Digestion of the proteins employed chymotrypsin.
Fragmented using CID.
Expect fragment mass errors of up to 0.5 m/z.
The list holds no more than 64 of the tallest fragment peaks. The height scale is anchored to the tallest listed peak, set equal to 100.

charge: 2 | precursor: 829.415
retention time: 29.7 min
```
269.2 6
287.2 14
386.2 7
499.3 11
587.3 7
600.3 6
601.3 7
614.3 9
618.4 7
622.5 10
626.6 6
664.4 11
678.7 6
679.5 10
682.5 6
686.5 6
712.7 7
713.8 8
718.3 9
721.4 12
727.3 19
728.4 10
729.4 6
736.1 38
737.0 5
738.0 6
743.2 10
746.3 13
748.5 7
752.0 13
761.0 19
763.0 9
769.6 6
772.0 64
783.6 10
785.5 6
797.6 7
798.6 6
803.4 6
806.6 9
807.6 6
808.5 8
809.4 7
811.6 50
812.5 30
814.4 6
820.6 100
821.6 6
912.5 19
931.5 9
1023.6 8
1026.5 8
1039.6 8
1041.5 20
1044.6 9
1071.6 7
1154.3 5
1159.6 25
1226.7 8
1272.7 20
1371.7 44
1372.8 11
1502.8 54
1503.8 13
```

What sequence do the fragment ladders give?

The 2+ precursor ion, m/z 829.415, has neutral mass 1656.815 Da.

y series, read from the C-terminus, beginning at water plus a proton (19.018):
y2 287.2: +268.2 = perhaps H + M (order unknown)
y3 386.2: +99.0 = V
y4 499.3: +113.1 = L/I
y5 614.3: +115.0 = D
y6 727.3: +113.0 = L/I
y8 912.5: +185.2 = perhaps A + N, or G + K/Q (order unknown)
y9 1041.5: +129.0 = E
y11 1226.7: +185.2 = perhaps A + N, or G + K/Q (order unknown)
Going from the last y ion to the whole peptide (MH+): 431.1 = a stretch of undetermined residues

b ladder, starting at 1.007 for a proton, read from the N-terminus:
b 746.3: +745.3 = a stretch of undetermined residues
b 803.4: +57.1 = G
b 931.5: +128.1 = K/Q
b 1044.6: +113.1 = L/I
b 1159.6: +115.0 = D
b 1272.7: +113.1 = L/I
b 1371.7: +99.0 = V
b 1502.8: +131.1 = M
MH+ - H2O - last b ion: 137.0 = H

Reading, N- to C-terminus: <gap 431.1><gap 185.2>EG(K/Q)LDLVMH (unresolved stretches are given as masses). L = Leu or Ile.

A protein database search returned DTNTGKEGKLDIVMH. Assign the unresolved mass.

DTNT weighs 431.165, for the gap of 431.1.
GK weighs 185.116, for the gap of 185.2.
Total: 1656.814 Da calculated, 1656.815 Da from the precursor.

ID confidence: 99%
Peak assignments: 820.6 p-18^2; 772.0 y14^2; 1502.8 b14; 1371.7 b13; 1159.6 b11; 1041.5 y9; 1272.7 b12; 912.5 y8; 727.3 y6; 287.2 y2; 746.3 b7; 1503.8 b14 iso1; 752.0 b14^2; 721.4 y13^2; 499.3 y4; 664.4 y12^2; 1372.8 b13 iso1; 1044.6 b10; 763.0 y14-18^2; 614.3 y5; 931.5 b9; 1226.7 y11; 1026.5 b10-18; 1023.6 y9-18; 386.2 y3; 803.4 b8; 686.5 b13^2; 269.2 y2-18; 600.3 b6-17